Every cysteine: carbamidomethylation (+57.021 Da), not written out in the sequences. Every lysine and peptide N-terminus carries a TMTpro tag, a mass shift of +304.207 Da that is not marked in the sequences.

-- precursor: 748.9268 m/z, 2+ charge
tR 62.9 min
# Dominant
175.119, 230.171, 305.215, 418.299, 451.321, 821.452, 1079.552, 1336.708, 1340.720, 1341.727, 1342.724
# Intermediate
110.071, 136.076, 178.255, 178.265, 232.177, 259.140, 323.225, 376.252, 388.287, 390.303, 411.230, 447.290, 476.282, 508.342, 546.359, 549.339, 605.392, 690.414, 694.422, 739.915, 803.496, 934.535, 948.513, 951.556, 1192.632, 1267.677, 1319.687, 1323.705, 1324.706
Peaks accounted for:
* 175.119 = y(1)
* 259.140 = y(2)-NH3
* 305.215 = intact tag
* 390.303 = a(1)
* 418.299 = b(1)
* 476.282 = y(4)
* 549.339 = b(2)
* 739.915 = p-H2O++
* 821.452 = b(5)
* 934.535 = b(6)
* 948.513 = y(9)
* 1079.552 = y(10)
Best hit: LMSNALSTVTR [99%]
Calculated mass: 1495.8353 Da
Matched intensity: 27%
Backbone bonds with an ion: 6 of 10
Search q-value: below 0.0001
Taxon: Mus musculus

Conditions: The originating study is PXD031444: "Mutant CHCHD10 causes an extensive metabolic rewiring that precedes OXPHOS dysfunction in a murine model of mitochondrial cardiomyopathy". This sample is of Mus musculus origin. Conditions of this sample: material: heart. The digest was prepared with trypsin. The instrument in this experiment was Orbitrap Fusion Lumos; ions were fragmented by HCD.